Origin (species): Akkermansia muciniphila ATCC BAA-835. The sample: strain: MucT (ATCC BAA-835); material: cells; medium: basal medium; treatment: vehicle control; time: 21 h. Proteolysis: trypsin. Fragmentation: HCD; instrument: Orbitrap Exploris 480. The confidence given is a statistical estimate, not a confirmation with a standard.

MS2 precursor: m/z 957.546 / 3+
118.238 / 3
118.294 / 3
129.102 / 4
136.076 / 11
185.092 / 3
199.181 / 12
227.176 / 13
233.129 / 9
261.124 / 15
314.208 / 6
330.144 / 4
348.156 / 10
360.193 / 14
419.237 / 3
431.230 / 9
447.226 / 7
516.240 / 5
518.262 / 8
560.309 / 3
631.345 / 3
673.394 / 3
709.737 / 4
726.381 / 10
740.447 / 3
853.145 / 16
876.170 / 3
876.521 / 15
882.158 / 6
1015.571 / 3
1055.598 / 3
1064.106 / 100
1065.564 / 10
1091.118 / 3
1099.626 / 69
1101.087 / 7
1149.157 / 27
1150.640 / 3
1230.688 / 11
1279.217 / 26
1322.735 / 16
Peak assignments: 136.076 imm(Y); 185.092 internal SP; 199.181 a2; 227.176 b2; 233.129 internal PY-28; 261.124 internal PY; 314.208 b3; 330.144 internal SPY-18; 348.156 internal SPY; 360.193 internal PYV; 431.230 internal PYVA; 447.226 internal SPYV; 673.394 b6; 740.447 y8; 853.145 y24^3+; 876.521 y17^2+; 882.158 y25^3+; 1015.571 y19^2+; 1055.598 y20-17^2+; 1064.106 y20^2+; 1091.118 y21-17^2+; 1099.626 y21^2+; 1149.157 y22^2+; 1230.688 y23^2+; 1279.217 y24^2+; 1322.735 y25^2+
Match: LLSPYVAPYDATSIRLLKEAGGIPLGR
Probability: 90%
PTMs: none; Calculated monoisotopic mass: 2869.6066 Da; Explained intensity: 86%; Backbone bonds with an ion: 9 of 26; Taxon: Akkermansia muciniphila